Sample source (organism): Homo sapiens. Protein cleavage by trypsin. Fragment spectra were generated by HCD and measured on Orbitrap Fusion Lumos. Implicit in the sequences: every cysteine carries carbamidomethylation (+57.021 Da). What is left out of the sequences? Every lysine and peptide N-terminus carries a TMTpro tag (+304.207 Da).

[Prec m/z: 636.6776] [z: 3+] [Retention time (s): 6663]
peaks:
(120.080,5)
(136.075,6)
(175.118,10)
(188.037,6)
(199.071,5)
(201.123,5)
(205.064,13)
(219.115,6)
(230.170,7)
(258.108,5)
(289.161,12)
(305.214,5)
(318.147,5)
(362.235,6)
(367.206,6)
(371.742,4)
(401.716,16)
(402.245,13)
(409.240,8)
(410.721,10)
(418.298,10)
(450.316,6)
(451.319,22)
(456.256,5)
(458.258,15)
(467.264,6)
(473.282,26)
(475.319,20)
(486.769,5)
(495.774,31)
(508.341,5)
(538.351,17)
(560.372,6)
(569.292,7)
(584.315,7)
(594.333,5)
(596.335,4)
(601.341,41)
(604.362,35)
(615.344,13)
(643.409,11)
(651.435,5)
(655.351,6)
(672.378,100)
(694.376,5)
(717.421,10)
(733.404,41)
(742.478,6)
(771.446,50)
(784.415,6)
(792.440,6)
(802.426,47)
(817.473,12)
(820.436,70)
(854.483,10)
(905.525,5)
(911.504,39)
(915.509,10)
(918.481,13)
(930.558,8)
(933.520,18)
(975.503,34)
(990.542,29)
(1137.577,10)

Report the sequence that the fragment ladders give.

The precursor ion at m/z 636.6776 carries charge 3+, so its neutral mass is 1907.011 Da.

y series from the C-terminal end, starting value H2O + H+ (19.018):
y1 175.118: +156.100 = R
y2 289.161: +114.043 = N
y3 402.245: +113.084 = L/I
y4 473.282: +71.037 = A
y5 601.341: +128.059 = Q
y6 672.378: +71.037 = A
y7 771.446: +99.068 = V
y8 918.481: +147.035 = M(+15.99)
y9 975.503: +57.022 = G
Beyond the last y ion, up to the whole peptide (MH+): 932.52 = residues left unassigned

b series, N-terminal residue first, counted from a proton (1.007):
b1 362.235: +361.228 = G with the terminal +304.21
b2 475.319: +113.084 = L/I
b3 604.362: +129.043 = E
b4 733.404: +129.042 = E
b5 820.436: +87.032 = S
b6 933.520: +113.084 = L/I
b7 990.542: +57.022 = G
b8 1137.577: +147.035 = M(+15.99)

The peptide comes out as GLEESLGM[Oxidation]VAQALNR, calculated mass 1907.011 Da. Telling L from I takes more than these masses.

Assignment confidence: very strong
Fragment matches: [(175.12, "y1"), (201.12, "internal-SL"), (205.06, "internal-GM[Oxidation]"), (289.16, "y2"), (305.21, "intact tag"), (318.15, "internal-LGM[Oxidation]"), (362.24, "b1"), (402.25, "y3"), (456.26, "y4-NH3"), (473.28, "y4"), (475.32, "b2"), (584.32, "y5-NH3"), (601.34, "y5"), (604.36, "b3"), (615.34, "precursor-CH4SO^3+"), (655.35, "y6-NH3"), (672.38, "y6"), (733.40, "b4"), (771.45, "y7"), (792.44, "a5"), (802.43, "b5-H2O"), (820.44, "b5"), (854.48, "y8-CH4SO"), (905.53, "a6"), (911.50, "y9-CH4SO"), (915.51, "b6-H2O"), (918.48, "y8"), (933.52, "b6"), (975.50, "y9"), (990.54, "b7"), (1137.58, "b8")]